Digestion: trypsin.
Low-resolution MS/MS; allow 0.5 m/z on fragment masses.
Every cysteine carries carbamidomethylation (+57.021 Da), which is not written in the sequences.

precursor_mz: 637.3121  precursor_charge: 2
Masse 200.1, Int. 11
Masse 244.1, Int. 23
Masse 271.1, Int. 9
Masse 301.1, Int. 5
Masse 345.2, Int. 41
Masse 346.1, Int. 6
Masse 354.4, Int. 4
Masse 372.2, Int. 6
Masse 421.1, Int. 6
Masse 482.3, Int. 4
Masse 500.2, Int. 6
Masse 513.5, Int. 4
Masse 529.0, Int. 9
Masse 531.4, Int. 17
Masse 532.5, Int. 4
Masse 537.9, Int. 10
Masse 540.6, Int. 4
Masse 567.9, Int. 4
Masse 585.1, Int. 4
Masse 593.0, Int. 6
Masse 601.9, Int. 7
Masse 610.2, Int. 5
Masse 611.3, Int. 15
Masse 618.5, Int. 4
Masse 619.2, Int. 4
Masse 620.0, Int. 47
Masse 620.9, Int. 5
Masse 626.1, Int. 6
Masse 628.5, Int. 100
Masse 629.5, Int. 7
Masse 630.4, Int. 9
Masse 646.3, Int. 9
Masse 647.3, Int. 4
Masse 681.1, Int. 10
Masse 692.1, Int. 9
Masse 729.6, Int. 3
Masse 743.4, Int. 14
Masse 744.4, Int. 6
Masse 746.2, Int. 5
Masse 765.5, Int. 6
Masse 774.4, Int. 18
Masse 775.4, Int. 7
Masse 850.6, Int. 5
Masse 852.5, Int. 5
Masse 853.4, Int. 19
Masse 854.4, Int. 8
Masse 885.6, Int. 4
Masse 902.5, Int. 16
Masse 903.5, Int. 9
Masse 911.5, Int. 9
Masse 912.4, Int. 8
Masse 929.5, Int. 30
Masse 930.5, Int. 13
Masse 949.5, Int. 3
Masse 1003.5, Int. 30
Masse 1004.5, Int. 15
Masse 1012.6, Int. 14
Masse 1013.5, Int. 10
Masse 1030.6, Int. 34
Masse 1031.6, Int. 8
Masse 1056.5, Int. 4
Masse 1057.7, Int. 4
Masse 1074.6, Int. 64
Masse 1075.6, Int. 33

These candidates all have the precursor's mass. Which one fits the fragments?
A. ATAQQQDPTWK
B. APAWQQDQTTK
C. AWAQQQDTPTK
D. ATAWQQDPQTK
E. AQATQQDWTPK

The answer is AQATQQDWTPK, option E. Number of matched b and y ions: 11 for A, 1 for B, 4 for C, 3 for D and 18 for E.

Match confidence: 99%
Annotated peaks: {"628.5": "prec-18^2", "1074.6": "y9", "345.2": "y3", "1030.6": "b9", "1075.6": "y9 isotope", "929.5": "b8", "1003.5": "y8", "244.1": "y2", "774.4": "y6", "531.4": "y4", "902.5": "y7", "611.3": "b6-17", "1004.5": "y8 isotope", "1012.6": "b9-18", "743.4": "b7", "930.5": "b8 isotope", "200.1": "b2", "537.9": "y9^2", "271.1": "b3", "903.5": "y7 isotope", "529.0": "y9-18^2", "911.5": "b8-18", "646.3": "y5", "1031.6": "b9 isotope", "775.4": "y6 isotope", "601.9": "y10^2", "744.4": "b7 isotope", "500.2": "b5", "372.2": "b4", "610.2": "b6-18", "885.6": "y7-17", "482.3": "b5-18", "647.3": "y5 isotope", "532.5": "y4 isotope", "354.4": "b4-18", "513.5": "y4-18", "1056.5": "y9-18"}